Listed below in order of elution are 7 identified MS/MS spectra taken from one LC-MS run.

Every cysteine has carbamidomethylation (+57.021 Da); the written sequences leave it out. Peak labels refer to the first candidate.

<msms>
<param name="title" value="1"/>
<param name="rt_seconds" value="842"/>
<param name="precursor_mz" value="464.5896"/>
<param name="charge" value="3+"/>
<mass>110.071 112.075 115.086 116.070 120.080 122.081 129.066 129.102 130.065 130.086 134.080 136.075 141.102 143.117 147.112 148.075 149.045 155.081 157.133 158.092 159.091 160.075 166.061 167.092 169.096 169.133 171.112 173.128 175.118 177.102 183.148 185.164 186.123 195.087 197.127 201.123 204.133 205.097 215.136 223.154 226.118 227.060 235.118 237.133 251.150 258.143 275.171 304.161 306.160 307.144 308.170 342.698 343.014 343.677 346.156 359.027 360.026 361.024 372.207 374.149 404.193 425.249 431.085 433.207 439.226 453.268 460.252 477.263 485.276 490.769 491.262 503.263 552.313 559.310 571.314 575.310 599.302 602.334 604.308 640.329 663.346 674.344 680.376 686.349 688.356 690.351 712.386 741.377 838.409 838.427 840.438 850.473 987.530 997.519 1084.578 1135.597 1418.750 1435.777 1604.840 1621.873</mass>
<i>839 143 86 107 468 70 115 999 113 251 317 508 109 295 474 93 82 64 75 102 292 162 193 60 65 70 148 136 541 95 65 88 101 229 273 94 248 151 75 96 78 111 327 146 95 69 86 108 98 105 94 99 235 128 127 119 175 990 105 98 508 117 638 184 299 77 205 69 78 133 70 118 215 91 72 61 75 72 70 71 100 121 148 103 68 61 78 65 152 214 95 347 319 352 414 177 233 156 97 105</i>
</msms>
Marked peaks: y1 +R (175.118); y3 +TY (439.226); y4 +I (552.313); y5 +Q (680.376); y7 +GL (850.473); y8 +H (987.530); y9 +P (1084.578); b2 +IG (171.112); b3 +H (308.170); b6 +PHG (599.302); b7 +L (712.386); b8 +Q (840.438); b9++ +I (477.263); y1-NH3 (158.092); y5-NH3 (663.346); a2 (143.117); Imm-H (110.071); Imm-Y (136.075)
Peptide call: IGHPHGLQITYR
Confidence: very high, 99%
Modifications: none
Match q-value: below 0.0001

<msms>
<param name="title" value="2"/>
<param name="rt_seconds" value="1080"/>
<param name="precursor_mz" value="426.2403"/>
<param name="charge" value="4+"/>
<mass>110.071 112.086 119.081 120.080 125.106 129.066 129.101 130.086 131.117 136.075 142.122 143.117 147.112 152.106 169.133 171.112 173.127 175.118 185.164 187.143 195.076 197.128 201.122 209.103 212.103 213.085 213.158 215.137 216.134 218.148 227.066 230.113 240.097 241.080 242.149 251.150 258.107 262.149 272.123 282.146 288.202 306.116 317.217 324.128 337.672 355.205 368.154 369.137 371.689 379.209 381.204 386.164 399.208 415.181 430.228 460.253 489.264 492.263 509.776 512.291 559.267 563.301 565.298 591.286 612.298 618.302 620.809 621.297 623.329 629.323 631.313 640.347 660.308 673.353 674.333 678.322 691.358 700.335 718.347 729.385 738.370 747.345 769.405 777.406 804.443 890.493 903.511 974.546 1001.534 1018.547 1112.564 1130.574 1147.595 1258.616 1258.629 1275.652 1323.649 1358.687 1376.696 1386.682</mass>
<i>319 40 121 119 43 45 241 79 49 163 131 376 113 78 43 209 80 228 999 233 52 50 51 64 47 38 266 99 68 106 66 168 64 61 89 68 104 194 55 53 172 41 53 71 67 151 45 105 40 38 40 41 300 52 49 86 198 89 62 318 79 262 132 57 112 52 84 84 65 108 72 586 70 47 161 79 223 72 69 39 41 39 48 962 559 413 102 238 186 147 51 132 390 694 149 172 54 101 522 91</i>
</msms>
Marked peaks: y1 +R (175.118); y2 +S (262.149); y3 +H (399.208); y4 +L (512.291); y5 +Q (640.347); y6 +H (777.406); y7 +L (890.493); y8 +Q (1018.547); y8++ (509.776); y9 +E (1147.595); y10 +Q (1275.652); y11 +T (1376.696); b2 +LV (213.158); y9-H2O++ (565.298); y10-NH3 (1258.629); y10-H2O++ (629.323); y11-H2O (1358.687); a2 (185.164); LT-CO internal (187.143); LT-H2O internal (197.128); TQ-H2O internal (212.103); LT internal (215.137); TQ internal (230.113); QE-H2O internal (240.097); QL internal (242.149); LH internal (251.150); QE internal (258.107); QEQ-H2O internal (368.154); QLH internal (379.209); QEQ internal (386.164); Imm-H (110.071); Imm-R-NH3 (112.086)
Peptide call: LVLTQEQLHQLHSR
Confidence: very high, 99%
Modifications: none
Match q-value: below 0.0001
Looks chimeric with: GEHPGLSIGDVAK (3+, m/z 427.23): y1 (147.112); y2 (218.148); y3 (317.217); b3 (324.128); y5 (489.264); b6 (591.286)

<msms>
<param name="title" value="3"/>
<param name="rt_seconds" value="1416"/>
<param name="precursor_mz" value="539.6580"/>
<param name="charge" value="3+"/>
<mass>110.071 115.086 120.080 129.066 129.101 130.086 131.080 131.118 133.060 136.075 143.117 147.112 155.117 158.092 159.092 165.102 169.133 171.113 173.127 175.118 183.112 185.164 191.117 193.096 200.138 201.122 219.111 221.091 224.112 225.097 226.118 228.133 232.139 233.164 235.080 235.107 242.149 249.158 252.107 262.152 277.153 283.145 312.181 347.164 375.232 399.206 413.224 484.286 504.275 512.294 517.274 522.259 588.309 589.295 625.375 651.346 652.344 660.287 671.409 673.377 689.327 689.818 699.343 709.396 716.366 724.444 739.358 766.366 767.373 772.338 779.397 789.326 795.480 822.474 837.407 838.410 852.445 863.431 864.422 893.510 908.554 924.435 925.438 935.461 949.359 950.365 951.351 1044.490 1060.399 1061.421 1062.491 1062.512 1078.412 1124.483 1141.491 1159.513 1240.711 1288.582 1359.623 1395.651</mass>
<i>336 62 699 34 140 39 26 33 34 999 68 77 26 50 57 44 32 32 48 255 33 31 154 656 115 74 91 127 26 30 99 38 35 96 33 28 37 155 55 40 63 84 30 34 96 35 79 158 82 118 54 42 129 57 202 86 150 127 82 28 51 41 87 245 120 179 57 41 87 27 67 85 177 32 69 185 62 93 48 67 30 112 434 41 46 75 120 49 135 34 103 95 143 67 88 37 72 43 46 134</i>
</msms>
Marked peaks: y1 +R (175.118); y2 +H (312.181); y3 +T (413.224); y4 +V (512.294); y5 +L (625.375); y6 +V (724.444); y7 +A (795.480); y8 +I (908.554); b2 +KA (200.138); b5 +QGV (484.286); b7 +PQ (709.396); b8 +I (822.474); b9 +A (893.510); y1-NH3 (158.092); b2-NH3 (183.112); Imm-H (110.071)
Peptide call: KAQGVPQIAVLVTHR
Confidence: very high, 99%
Modifications: none
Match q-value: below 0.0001
Looks chimeric with: GYAFNHSADFETVR (3+, m/z 538.58): b2 (221.091); y3 (375.232); y4 (504.275); y5 (651.346); y6 (766.366); y7 (837.407); y8 (924.435)

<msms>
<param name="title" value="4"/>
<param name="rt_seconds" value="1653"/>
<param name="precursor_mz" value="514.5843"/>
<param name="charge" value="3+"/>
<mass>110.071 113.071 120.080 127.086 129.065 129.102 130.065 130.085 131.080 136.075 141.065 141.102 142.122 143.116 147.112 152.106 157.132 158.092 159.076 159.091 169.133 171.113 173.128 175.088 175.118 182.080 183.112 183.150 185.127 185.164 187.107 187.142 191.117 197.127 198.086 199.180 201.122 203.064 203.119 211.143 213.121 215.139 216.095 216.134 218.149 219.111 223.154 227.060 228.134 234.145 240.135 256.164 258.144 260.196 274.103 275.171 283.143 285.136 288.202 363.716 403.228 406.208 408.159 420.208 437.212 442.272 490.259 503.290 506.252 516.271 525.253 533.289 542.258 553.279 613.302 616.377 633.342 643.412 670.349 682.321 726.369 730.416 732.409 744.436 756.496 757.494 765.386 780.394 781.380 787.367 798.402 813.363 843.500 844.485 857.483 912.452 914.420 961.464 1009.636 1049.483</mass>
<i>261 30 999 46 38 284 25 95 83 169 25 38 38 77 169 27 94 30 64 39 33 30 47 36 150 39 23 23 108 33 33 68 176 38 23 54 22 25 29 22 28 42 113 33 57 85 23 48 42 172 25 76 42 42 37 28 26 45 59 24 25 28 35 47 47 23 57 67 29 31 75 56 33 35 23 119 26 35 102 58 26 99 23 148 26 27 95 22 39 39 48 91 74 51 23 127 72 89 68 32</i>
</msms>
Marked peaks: y1 +K (147.112); y2 +S (234.145); y3++ +D (175.088); y4 +A (420.208); y5 +L (533.289); y6 +H (670.349); y7 +Q (798.402); y8 +Y (961.464); b2 +FA (219.111); y1-H2O (129.102); y1-NH3 (130.085); y2-H2O (216.134); y5-NH3 (516.271); y5-H2O++ (258.144); y7-H2O (780.394); y7-NH3 (781.380); a2 (191.117); ADS internal (274.103); HLAD internal (437.212); Imm-H (110.071); Imm-F (120.080); Imm-Y (136.075)
Peptide call: FATNFYQHLADSK
Confidence: very high, 99%
Modifications: none
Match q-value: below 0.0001

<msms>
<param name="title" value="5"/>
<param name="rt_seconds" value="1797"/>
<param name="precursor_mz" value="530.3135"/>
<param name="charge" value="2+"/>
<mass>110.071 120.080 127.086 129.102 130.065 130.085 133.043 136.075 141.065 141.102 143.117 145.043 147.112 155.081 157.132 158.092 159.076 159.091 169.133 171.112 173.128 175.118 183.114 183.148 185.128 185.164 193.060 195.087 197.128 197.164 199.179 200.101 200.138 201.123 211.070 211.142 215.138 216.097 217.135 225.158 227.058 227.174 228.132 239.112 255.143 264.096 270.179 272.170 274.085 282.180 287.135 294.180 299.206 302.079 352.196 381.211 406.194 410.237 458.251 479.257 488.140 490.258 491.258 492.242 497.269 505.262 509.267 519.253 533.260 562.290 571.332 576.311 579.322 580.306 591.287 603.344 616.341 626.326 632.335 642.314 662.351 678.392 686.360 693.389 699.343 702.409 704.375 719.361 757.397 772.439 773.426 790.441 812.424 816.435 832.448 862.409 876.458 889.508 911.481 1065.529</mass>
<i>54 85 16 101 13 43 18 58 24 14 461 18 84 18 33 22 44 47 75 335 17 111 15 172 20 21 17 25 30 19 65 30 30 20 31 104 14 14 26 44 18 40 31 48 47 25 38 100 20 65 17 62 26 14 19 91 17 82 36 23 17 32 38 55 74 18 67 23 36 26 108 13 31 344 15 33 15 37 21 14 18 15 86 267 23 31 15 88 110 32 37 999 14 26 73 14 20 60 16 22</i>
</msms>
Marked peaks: y1 +K (147.112); y2 +F (294.180); y3 +S (381.211); y4 +Q (509.267); y5 +A (580.306); y6 +L (693.389); y7 +P (790.441); y8 +V (889.508); b2 +GI (171.112); b3 +V (270.179); y1-H2O (129.102); y1-NH3 (130.085); y4-H2O (491.258); y4-NH3 (492.242); y5-H2O (562.290); a2 (143.117); LA-CO internal (157.132); VP-CO internal (169.133); PL-CO internal (183.148); LA internal (185.128); VP internal (197.128); AQ internal (200.101); PL internal (211.142); QS internal (216.097); PLA internal (282.180); AQS internal (287.135); PLAQ internal (410.237); PLAQS internal (497.269); Imm-F (120.080)
Peptide call: GIVPLAQSFK
Confidence: very high, 99%
Modifications: none
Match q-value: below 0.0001

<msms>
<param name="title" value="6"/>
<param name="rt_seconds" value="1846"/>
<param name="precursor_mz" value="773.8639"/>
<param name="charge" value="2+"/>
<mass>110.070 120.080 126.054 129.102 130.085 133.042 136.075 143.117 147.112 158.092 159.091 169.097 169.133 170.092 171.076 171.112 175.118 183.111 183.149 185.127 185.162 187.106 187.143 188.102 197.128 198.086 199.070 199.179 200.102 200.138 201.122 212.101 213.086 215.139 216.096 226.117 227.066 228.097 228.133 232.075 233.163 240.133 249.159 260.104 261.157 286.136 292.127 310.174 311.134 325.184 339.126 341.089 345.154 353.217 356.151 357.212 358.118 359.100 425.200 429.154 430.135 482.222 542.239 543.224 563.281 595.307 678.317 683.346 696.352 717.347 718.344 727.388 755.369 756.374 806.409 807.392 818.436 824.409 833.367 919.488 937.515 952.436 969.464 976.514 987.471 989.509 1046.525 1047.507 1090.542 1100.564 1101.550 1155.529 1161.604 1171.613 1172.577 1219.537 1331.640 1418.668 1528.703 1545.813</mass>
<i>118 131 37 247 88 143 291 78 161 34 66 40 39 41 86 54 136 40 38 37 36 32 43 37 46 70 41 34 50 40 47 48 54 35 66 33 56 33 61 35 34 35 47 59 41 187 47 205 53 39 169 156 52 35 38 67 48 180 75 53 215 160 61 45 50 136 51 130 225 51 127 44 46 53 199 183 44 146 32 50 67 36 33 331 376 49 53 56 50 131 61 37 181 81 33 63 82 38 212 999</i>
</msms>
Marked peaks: y1 +K (147.112); y2 +Y (310.174); y3 +D (425.200); y4 +G (482.222); y5 +L (595.307); y6 +T (696.352); y7 +Q (824.409); y8 +Y (987.471); y9 +L (1100.564); y11 +CA (1331.640); y12 +S (1418.668); b2 +QS (216.096); y1-H2O (129.102); y1-NH3 (130.085); y7-H2O (806.409); y7-NH3 (807.392); y8-H2O (969.464); b2-H2O (198.086); b2-NH3 (199.070); b3-H2O (358.118); b3-NH3 (359.100); b4-H2O (429.154); b4-NH3 (430.135); b5-H2O (542.239); b5-NH3 (543.224); b7-H2O (833.367); b11-H2O (1219.537); a2 (188.102); LGD internal (286.136); CAL internal (345.154); Imm-C(cam) (133.042); Imm-Y (136.075)
Peptide call: QSCALYQTLGDYK
Confidence: very high, 99%
Modifications: only the fixed ones
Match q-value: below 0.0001

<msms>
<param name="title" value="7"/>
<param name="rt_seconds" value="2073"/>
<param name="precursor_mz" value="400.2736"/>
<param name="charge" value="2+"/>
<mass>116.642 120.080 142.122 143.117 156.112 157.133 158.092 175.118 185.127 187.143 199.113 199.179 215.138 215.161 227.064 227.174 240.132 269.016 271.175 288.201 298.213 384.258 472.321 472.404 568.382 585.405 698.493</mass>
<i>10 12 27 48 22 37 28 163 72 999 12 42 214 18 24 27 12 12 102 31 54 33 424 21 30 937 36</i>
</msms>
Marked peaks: y1 +R (175.118); y2 +L (288.201); y4 +AI (472.321); y5 +L (585.405); y6 +L (698.493); b2 +TL (215.138); y1-NH3 (158.092); y2-NH3 (271.175); y3-NH3 (384.258); y5-NH3 (568.382); a2 (187.143); LA-CO internal (157.133); LA internal (185.127); LL-CO internal (199.179); LL internal (227.174); LLA internal (298.213)
Peptide call: TLLAILR
Confidence: very high, 98%
Modifications: none
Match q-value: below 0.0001

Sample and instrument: Species: Mus musculus. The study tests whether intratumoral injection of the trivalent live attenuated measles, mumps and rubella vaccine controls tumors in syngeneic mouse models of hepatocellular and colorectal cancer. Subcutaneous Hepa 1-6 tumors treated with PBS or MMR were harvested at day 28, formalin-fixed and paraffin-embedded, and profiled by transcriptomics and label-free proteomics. FFPE tumors deparaffinized with xylene, lysed in SDS, reduced, alkylated, FASP trypsin digestion; nanoLC on CSH C18, 60 min gradient; Orbitrap Exploris 480 DDA, MS1 120,000, HCD MS/MS 15,000. The digestion used trypsin. Data acquired on Orbitrap Exploris 480.